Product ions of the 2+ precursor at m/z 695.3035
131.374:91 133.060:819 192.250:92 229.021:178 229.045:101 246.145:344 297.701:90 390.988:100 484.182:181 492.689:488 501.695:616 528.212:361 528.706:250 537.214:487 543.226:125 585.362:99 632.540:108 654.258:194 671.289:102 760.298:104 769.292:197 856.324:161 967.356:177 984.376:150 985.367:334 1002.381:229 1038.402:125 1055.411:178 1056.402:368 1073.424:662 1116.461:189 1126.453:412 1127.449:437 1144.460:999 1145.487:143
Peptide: QNYHQDSEAAIN - 99%
Modified residues: none
Formula: C57H84N18O23
Calculated monoisotopic mass: 1388.5957 Da
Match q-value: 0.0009
Measured neutral mass: 1388.592 Da
Specificity: one end was not made by the enzyme
Stretches of unproven order: Q1-H4, D6-E8
Matched peaks: {"1144.460": "b10", "133.060": "y1", "1073.424": "b9", "501.695": "b8++", "492.689": "b8-H2O++", "537.214": "b9++", "1127.449": "b10-NH3", "1126.453": "b10-H2O", "1056.402": "b9-NH3", "528.212": "b9-H2O++", "246.145": "y2", "985.367": "b8-NH3", "528.706": "b9-NH3++", "1002.381": "b8", "769.292": "b6-NH3", "654.258": "b5-NH3", "1116.461": "a10", "1055.411": "b9-H2O", "856.324": "b7-NH3", "984.376": "b8-H2O", "543.226": "b4", "671.289": "b5"}

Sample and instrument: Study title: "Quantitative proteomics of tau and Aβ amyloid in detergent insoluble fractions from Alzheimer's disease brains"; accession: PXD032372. The sample analysed here came from Homo sapiens. Sample conditions: material: frontal cortex; clinical group: Alzheimer's disease. Protein cleavage by trypsin. These are HCD spectra acquired on Orbitrap Eclipse.